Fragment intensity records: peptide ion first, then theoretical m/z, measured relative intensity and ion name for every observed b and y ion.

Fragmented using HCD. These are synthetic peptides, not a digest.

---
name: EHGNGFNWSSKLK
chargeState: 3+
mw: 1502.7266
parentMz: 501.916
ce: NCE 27
mz: [147.113,260.197,267.109,281.682,374.721,431.743,475.324,495.195,562.356,619.320,642.263,679.318,748.435,756.306,862.478]
intensity: [20,15,22,5,19,18,30,21,100,44,34,6,60,38,25]
ann: ["y1","y2","b2","y5^2+","y6^2+","y7^2+","y4","b5","y5","y11^2+","b6","b12^2+","y6","b7","y7"]

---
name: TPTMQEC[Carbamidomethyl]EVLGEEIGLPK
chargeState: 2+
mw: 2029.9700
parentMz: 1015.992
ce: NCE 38
mz: [147.113,199.108,244.166,300.155,357.250,414.271,431.196,527.355,559.254,656.398,688.297,785.440,842.462,848.328,955.546,977.370,1054.614,1076.439,1189.523,1343.688]
intensity: [18,32,100,31,2,20,9,10,10,3,13,2,13,3,9,12,3,13,2,6]
ann: ["y1","b2","y2","b3","y3","y4","b4","y5","b5","y6","b6","y7","y8","b7","y9","b8","y10","b9","b10","y12"]

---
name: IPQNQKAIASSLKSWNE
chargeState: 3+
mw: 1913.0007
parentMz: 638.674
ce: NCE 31
mz: [148.060,211.144,262.103,339.203,355.203,390.722,447.264,453.246,482.782,526.298,569.814,581.304,626.356,663.310,667.359,709.399,733.920,776.394,780.436,788.410,852.439,863.426,883.981,900.966,950.458,1021.495,1134.579,1138.621,1205.616]
intensity: [100,25,38,5,5,58,18,4,5,5,7,18,12,34,25,15,12,26,45,18,22,29,8,48,55,49,11,7,5]
ann: ["y1","b2","y2","b3","b6^2+","b7^2+","b8^2+","b4","b9^2+","b10^2+","b11^2+","b5","b12^2+","y5","y12^2+","b6","b14^2+","y6","b7","y14^2+","y15^2+","y7","b16^2+","y16^2+","y8","y9","y10","b11","y11"]

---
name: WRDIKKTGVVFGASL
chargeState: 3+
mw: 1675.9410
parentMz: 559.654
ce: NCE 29
mz: [132.102,219.134,290.171,343.188,414.248,458.215,464.772,494.261,542.817,571.299,592.351,610.374,665.885,694.396,699.394,729.914,773.430,827.489,1084.626]
intensity: [46,61,2,3,5,10,2,3,11,4,20,1,17,32,8,100,59,3,2]
ann: ["y1","y2","y3","b2","b6^2+","b3","b7^2+","y5","b9^2+","b4","b10^2+","y12^2+","b11^2+","b12^2+","b5","b13^2+","b14^2+","b6","b9"]

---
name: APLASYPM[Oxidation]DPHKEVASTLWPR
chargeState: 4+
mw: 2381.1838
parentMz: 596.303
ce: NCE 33
mz: [169.097,175.119,229.629,272.172,282.181,286.171,353.218,440.250,458.251,485.231,571.335,593.833,593.966,603.314,662.362,672.383,710.888,727.343,759.415,768.402,776.877,812.395,830.452,841.920,890.446,929.520,962.429,971.978,1015.494,1058.563,1186.658]
intensity: [39,30,3,59,31,3,12,7,100,5,52,2,9,11,15,28,19,7,36,3,4,5,20,6,29,5,6,3,6,8,6]
ann: ["b2","y1","y3^2+","y2","b3","y4^2+","b4","b5","y3","b13^3+","y4","y10^2+","y15^3+","b6","y11^2+","y5","y12^2+","b13^2+","y6","y13^2+","b14^2+","b15^2+","y7","y14^2+","y15^2+","y8","b9","y16^2+","y17^2+","y9","y10"]

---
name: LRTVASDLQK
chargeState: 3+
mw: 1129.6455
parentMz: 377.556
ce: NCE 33
mz: [147.113,186.124,270.192,275.171,371.240,388.255,470.309,503.282,541.346,590.314,628.378,661.352,743.405]
intensity: [76,17,47,29,84,37,100,29,42,57,5,19,17]
ann: ["y1","b3^2+","b2","y2","b3","y3","b4","y4","b5","y5","b6","y6","b7"]

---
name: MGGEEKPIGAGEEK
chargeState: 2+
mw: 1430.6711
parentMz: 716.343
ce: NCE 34
mz: [147.113,189.069,246.091,276.155,375.133,405.198,462.219,464.759,504.176,533.257,590.278,622.312,632.271,650.823,703.362,729.324,800.415,842.408,928.510,970.466,1027.488,1057.552,1156.530,1243.616,1285.573,1300.638]
intensity: [24,13,20,21,15,2,14,1,10,7,43,6,6,15,10,5,100,7,19,2,2,8,2,2,2,7]
ann: ["y1","b2","b3","y2","b4","y3","y4","y9^2+","b5","y5","y6","y12^2+","b6","y13^2+","y7","b7","y8","b8","y9","b10","b11","y10","b12","y12","b13","y13"]

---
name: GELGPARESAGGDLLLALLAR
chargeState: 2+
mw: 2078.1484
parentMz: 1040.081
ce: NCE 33
mz: [175.119,187.071,246.156,300.155,357.177,359.240,472.324,525.267,543.361,599.278,655.820,656.445,681.368,712.362,768.904,769.529,777.952,804.423,810.410,860.965,861.997,882.614,890.507,897.442,947.049,968.480,997.640,1054.662,1082.522,1111.683,1182.720,1197.549,1269.753,1310.634,1398.795,1423.718,1536.802,1607.839,1720.923,1905.044]
intensity: [48,5,8,3,2,9,7,2,10,12,23,6,9,25,11,4,4,11,7,3,3,62,9,5,100,3,4,5,2,17,14,67,25,10,20,10,5,7,5,9]
ann: ["y1","b2","y2","b3","b4","y3","y4","b6","y5","b13^2+","b14^2+","y6","b7","b15^2+","b16^2+","y7","y15^2+","b17^2+","b8","b18^2+","y17^2+","y8","y18^2+","b9","y19^2+","b10","y9","y10","b12","y11","y12","b13","y13","b14","y14","b15","b16","b17","b18","b20"]

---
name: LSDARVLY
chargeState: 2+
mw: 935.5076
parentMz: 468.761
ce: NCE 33
mz: [182.081,201.123,272.148,295.165,316.150,543.289,550.335,621.372,642.357,736.399,755.441,823.431]
intensity: [47,13,2,2,2,12,4,71,20,70,23,100]
ann: ["y1","b2","b5^2+","y2","b3","b5","y4","y5","b6","y6","b7","y7"]

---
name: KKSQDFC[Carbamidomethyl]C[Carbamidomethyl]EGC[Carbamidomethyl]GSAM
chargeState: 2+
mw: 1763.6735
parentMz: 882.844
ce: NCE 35
mz: [150.058,221.095,257.197,344.229,365.149,472.288,525.180,527.726,582.201,587.315,592.247,620.758,700.773,711.244,729.284,734.383,772.800,808.319,894.414,1054.444,1183.487,1240.509,1400.539,1457.561]
intensity: [100,77,41,8,14,19,12,6,14,57,20,26,21,7,18,48,34,22,38,20,36,31,12,6]
ann: ["y1","y2","b2","b3","y4","b4","y5","b8^2+","y6","b5","b9^2+","b10^2+","b11^2+","y7","b12^2+","b6","b13^2+","b14^2+","b7","b8","b9","b10","b11","b12"]

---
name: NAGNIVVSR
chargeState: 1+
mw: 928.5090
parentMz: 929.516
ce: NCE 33
mz: [175.119,186.087,243.109,262.151,357.152,361.219,460.288,470.236,569.304,573.372,668.373,687.415,744.436,815.473]
intensity: [84,19,11,22,100,14,14,96,46,8,18,6,12,13]
ann: ["y1","b2","b3","y2","b4","y3","y4","b5","b6","y5","b7","y6","y7","y8"]

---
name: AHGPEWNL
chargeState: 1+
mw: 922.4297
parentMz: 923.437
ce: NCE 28
mz: [209.103,246.145,266.125,432.224,492.220,658.320,678.299,715.341,792.342,852.400]
intensity: [23,4,14,17,42,49,74,100,54,36]
ann: ["b2","y2","b3","y3","b5","y5","b6","y6","b7","y7"]